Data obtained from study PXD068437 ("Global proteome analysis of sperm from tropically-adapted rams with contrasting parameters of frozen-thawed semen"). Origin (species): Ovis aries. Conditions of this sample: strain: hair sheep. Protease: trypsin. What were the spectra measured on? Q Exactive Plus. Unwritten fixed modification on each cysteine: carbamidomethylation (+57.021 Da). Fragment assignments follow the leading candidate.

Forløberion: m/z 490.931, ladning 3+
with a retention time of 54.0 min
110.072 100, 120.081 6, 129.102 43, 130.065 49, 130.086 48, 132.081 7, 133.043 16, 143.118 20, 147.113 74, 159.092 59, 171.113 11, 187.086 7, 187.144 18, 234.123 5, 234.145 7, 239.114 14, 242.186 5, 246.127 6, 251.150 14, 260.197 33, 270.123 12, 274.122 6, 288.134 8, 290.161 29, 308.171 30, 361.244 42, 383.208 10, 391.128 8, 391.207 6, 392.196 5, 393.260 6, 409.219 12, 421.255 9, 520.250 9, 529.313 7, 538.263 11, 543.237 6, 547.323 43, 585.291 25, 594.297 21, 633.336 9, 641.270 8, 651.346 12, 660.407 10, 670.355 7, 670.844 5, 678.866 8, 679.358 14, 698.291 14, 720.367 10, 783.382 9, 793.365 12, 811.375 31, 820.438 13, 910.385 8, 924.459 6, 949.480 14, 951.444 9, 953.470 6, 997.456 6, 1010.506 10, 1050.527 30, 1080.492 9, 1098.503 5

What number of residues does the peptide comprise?
The peptide is 12 residues long.

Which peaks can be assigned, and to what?
147.113 -> y1 +K, 260.197 -> y2 +I, 361.244 -> y3 +T, 547.323 -> y4 +W, 660.407 -> y5 +L, 820.438 -> y6 +C, 949.480 -> y7 +E, 1050.527 -> y8 +T, 594.297 -> y9++ +H, 171.113 -> b2 +LG, 421.255 -> b4 +LH, 651.346 -> b6 +TE, 811.375 -> b7 +C, 924.459 -> b8 +L, 129.102 -> y1-H2O, 130.086 -> y1-NH3, 242.186 -> y2-H2O, 529.313 -> y4-H2O, 585.291 -> y9-H2O++, 633.336 -> b6-H2O, 793.365 -> b7-H2O, 143.118 -> a2, 393.260 -> a4, 783.382 -> a7, 239.114 -> internal HT, 246.127 -> internal CL-CO, 251.150 -> internal LH, 270.123 -> internal WT-H2O, 274.122 -> internal CL, 288.134 -> internal WT, 308.171 -> internal GLH, 391.128 -> internal TEC, 409.219 -> internal GLHT, 110.072 -> imm H, 133.043 -> imm C(cam), 159.092 -> imm W

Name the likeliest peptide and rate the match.
LGLHTECLWTIK
Estimated probability: 99%

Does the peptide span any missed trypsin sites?
None were missed.

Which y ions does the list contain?
y1, y2, y3, y4, y5, y6, y7, y8 and y9.